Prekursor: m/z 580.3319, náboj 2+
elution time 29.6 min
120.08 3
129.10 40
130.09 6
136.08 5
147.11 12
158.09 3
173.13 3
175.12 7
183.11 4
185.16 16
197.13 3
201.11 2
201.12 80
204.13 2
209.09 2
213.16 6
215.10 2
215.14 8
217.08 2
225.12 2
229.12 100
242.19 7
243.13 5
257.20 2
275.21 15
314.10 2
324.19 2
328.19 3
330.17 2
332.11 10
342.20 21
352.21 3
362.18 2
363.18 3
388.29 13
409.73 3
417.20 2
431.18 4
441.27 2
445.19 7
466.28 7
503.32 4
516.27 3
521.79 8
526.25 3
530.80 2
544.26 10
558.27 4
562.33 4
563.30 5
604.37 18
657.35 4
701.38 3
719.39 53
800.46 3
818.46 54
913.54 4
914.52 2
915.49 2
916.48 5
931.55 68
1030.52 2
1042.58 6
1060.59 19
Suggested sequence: VELVDTDLKK
Match probability: 99%
Modified residues: none
Cleavage: one end was not made by the enzyme
Order not fixed by the main ion series: none
Identified fragments:
120.08 3 [?]
129.10 40 [y1-H2O]
130.09 6 [y1-NH3]
136.08 5 [?]
147.11 12 [y1]
158.09 3 [?]
173.13 3 [?]
175.12 7 [?]
183.11 4 [?]
185.16 16 [internal LV-CO]
197.13 3 [?]
201.11 2 [?]
201.12 80 [a2]
204.13 2 [?]
209.09 2 [?]
213.16 6 [internal LV]
215.10 2 [internal VD]
215.14 8 [internal EL-CO]
217.08 2 [internal DT]
225.12 2 [internal EL-H2O]
229.12 100 [b2]
242.19 7 [internal LK]
243.13 5 [internal EL]
257.20 2 [y2-H2O]
275.21 15 [y2]
314.10 2 [internal DTD-H2O]
324.19 2 [b3-H2O]
328.19 3 [internal LVD]
330.17 2 [internal TDL]
332.11 10 [internal DTD]
342.20 21 [b3]
352.21 3 [?]
362.18 2 [?]
363.18 3 [?]
388.29 13 [y3]
409.73 3 [y7++]
417.20 2 [?]
431.18 4 [internal VDTD]
441.27 2 [b4]
445.19 7 [internal DTDL]
466.28 7 [y8++]
503.32 4 [y4]
516.27 3 [?]
521.79 8 [y9-H2O++]
526.25 3 [?]
530.80 2 [y9++]
544.26 10 [?]
558.27 4 [?]
562.33 4 [?]
563.30 5 [?]
604.37 18 [y5]
657.35 4 [b6]
701.38 3 [y6-H2O]
719.39 53 [y6]
800.46 3 [y7-H2O]
818.46 54 [y7]
913.54 4 [y8-H2O]
914.52 2 [y8-NH3]
915.49 2 [?]
916.48 5 [?]
931.55 68 [y8]
1030.52 2 [?]
1042.58 6 [y9-H2O]
1060.59 19 [y9]

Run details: Sample details: organism: Metallosphaera javensis and Candidatus Micrarchaeota ARM-1; material: whole cells; treatment: co-culture with symbiont ARM-1. enzyme=trypsin. MS instrument: Orbitrap Exploris 480 | fragmentation: HCD.